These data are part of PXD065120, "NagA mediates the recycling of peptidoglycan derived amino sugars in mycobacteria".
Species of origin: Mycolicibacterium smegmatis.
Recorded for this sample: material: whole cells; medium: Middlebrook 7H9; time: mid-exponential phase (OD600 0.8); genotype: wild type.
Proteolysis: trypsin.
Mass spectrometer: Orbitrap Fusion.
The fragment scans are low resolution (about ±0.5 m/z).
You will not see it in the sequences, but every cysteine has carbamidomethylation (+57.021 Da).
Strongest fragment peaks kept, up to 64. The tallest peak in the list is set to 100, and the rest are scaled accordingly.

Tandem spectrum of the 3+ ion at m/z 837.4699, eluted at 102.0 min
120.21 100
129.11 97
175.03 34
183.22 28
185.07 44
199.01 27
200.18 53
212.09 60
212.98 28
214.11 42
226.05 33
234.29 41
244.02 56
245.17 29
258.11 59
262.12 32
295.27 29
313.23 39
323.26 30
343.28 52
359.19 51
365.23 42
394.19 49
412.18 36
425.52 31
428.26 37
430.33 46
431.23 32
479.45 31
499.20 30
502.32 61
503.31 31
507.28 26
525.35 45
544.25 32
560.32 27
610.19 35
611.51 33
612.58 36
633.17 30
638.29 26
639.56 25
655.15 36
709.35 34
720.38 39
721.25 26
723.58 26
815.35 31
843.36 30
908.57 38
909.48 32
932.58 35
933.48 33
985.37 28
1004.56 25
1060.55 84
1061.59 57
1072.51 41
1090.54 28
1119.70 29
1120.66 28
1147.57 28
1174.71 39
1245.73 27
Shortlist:
1. AKPGASVLIAPNFAIGAVLSMHFAK (near certain)
Monoisotopic mass: 2509.3879 Da | Mass error: -0.0 ppm | Matched intensity: 29% | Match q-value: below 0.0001 | Taxon: Mycolicibacterium smegmatis | Precursor neutral mass: 2509.388 Da
Labelled peaks: y3 = 365.23, y4 = 502.32, y6 = 720.38, y8 = 932.58, y10 = 1060.55, b2 = 200.18, b7 = 611.51, b10 = 908.57, b12 = 1119.70, b12^2 = 560.32, y1-H2O = 129.11, y3^2 or b2-NH3 = 183.22, immonium F = 120.21, y10 M+1 = 1061.59